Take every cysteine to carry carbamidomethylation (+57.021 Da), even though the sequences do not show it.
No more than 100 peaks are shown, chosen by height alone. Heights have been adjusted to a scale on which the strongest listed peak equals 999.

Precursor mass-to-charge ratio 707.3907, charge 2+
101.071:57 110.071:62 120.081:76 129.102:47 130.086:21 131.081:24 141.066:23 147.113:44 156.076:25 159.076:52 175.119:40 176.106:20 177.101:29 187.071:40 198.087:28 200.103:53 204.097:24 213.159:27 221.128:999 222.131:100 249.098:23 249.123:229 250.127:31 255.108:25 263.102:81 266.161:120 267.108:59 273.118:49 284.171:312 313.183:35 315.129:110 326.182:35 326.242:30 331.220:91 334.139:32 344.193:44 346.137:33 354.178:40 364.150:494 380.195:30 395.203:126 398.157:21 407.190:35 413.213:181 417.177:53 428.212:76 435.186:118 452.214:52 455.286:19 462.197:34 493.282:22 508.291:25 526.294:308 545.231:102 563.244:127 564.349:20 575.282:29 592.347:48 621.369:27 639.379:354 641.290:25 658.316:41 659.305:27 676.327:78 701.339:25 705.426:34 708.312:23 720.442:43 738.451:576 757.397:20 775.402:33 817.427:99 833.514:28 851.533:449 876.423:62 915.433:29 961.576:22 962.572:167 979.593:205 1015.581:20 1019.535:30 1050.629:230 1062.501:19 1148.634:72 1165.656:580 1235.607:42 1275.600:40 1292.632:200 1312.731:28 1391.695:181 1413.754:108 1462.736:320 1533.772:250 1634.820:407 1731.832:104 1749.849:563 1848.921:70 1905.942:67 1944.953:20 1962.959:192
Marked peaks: 147.113 [y1], 284.171 [y2], 413.213 [y3], 526.294 [y4], 639.379 [y5], 738.451 [y6], 851.533 [y7], 979.593 [y8], 1050.629 [y9], 1165.656 [y10], 1312.731 [y11], 249.123 [b2], 364.150 [b3], 435.186 [b4], 563.244 [b5], 676.327 [b6], 775.402 [b7], 129.102 [y1-H2O], 130.086 [y1-NH3], 266.161 [y2-H2O], 395.203 [y3-H2O], 508.291 [y4-H2O], 621.369 [y5-H2O], 720.442 [y6-H2O], 833.514 [y7-H2O], 961.576 [y8-H2O], 962.572 [y8-NH3], 1148.634 [y10-NH3], 346.137 [b3-H2O], 417.177 [b4-H2O], 545.231 [b5-H2O], 658.316 [b6-H2O], 659.305 [b6-NH3], 221.128 [a2], 407.190 [a4], 159.076 [int DA-CO], 187.071 [int DA], 200.103 [int AQ], 213.159 [int IV], 249.098 [int EH-H2O], 263.102 [int FD], 267.108 [int EH], 315.129 [int DAQ], 326.242 [int IVI], 334.139 [int FDA], 380.195 [int IEH], 428.212 [int DAQI], 455.286 [int VIIE], 462.197 [int FDAQ], 101.071 [Imm-Q], 110.071 [Imm-H], 120.081 [Imm-F], 222.131 [a2 M+1], 250.127 [b2 M+1]
Candidate: TFDAQIVIIEHK (prob. 0.99)
PTMs: none | Molecular formula: C65H104N16O19 | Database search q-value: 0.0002

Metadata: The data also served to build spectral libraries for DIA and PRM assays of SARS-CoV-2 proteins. Protease used: trypsin. The instrument was Orbitrap Fusion Lumos.